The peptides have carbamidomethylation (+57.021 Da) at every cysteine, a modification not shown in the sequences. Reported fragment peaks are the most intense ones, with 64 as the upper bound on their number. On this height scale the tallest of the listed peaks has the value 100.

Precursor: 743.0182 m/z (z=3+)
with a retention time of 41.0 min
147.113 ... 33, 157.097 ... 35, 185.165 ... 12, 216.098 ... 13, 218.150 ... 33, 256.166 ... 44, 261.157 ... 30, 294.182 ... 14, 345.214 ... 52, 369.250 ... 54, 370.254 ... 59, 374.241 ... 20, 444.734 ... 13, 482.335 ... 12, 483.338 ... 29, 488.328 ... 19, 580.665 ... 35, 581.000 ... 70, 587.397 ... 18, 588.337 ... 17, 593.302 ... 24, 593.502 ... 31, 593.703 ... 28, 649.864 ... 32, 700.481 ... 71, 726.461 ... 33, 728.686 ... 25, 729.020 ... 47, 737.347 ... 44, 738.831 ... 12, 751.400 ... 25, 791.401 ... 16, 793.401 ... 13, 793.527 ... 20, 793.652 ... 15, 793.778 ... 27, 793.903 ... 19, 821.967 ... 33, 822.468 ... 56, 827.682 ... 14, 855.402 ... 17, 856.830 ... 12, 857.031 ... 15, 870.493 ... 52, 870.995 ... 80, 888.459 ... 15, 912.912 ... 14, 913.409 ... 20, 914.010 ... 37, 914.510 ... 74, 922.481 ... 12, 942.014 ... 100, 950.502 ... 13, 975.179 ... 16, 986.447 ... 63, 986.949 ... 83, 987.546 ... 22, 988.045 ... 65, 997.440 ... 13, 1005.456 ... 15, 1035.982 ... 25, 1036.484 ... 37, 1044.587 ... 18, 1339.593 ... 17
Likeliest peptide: (+43.01)-LVFDDRNYSADHYLQEAK - strong
Precursor mass error: -0.6 ppm
Backbone bonds with an ion: 9 of 17
Protein match: AF4/FMR2 family member 4 (AFF4, Q9UHB7)
Residues: 906-923
Taxon: Homo sapiens
Observed mass: 2226.033 Da
Residues the ladder does not order: D5-D11, L14-E16
Marked peaks: y16++ 13C = 986.949, y16++ = 986.447, b2 = 256.166, parent-NH3+++ = 737.347, y17++ 13C = 1036.484, b1 = 157.097, y1 = 147.113, y2 = 218.150, y6 = 751.400, y17++ = 1035.982, y15++ 13C = 913.409, y5 = 588.337, y14++ = 855.402, b11 = 1339.593, y7 = 888.459, b16++ = 1005.456, y15++ = 912.912, y7++ = 444.734, b12++ = 738.831

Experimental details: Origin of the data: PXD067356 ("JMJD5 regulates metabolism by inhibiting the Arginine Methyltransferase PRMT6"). Species listed for the study: Homo sapiens and Mus musculus. Conditions of this sample: genotype: JMJD5 wild type. The digestion used trypsin. The spectra come from Orbitrap Fusion Lumos, and fragmentation was by HCD.